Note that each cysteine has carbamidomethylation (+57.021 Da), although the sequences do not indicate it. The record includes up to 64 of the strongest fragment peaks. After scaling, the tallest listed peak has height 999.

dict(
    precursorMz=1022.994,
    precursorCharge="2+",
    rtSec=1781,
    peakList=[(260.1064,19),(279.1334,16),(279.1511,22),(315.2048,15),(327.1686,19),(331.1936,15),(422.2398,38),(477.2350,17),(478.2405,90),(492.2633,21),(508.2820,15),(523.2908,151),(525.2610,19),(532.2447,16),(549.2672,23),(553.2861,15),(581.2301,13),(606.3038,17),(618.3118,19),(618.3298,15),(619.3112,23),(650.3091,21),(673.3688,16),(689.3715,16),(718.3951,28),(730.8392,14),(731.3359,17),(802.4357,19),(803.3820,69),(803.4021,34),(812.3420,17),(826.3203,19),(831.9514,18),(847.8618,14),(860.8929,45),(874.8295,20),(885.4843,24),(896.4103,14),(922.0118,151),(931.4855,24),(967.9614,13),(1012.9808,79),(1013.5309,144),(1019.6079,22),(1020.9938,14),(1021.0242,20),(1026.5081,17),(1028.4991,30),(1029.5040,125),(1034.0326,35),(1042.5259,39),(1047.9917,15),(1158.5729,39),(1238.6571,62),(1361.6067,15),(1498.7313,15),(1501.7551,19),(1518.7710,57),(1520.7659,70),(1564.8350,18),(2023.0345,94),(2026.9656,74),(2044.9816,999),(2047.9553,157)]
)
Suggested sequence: ITGNYTYTEAELAAGANTGK
Estimated confidence: 85%
Elemental formula: C88H137N23O33
Theoretical neutral mass: 2043.9749 Da
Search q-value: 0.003
Organism: Caulobacter vibrioides
Neutral mass: 2043.973 Da
Order not fixed by the main ion series: I1-Y5, Y7-A10, G15-K20
Peak labels: 532.2447 = b(5)-NH3; 549.2672 = b(5); 618.3118 = y(7); 650.3091 = b(6); 689.3715 = y(8); 802.4357 = y(9); 896.4103 = b(8)-H2O; 931.4855 = y(10); 1498.7313 = b(14); 2044.9816 = p

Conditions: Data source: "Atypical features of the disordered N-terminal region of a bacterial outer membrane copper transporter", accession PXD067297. Source organism: Caulobacter vibrioides NA1000. Proteolysis was carried out with trypsin. The peptides were measured on timsTOF Pro.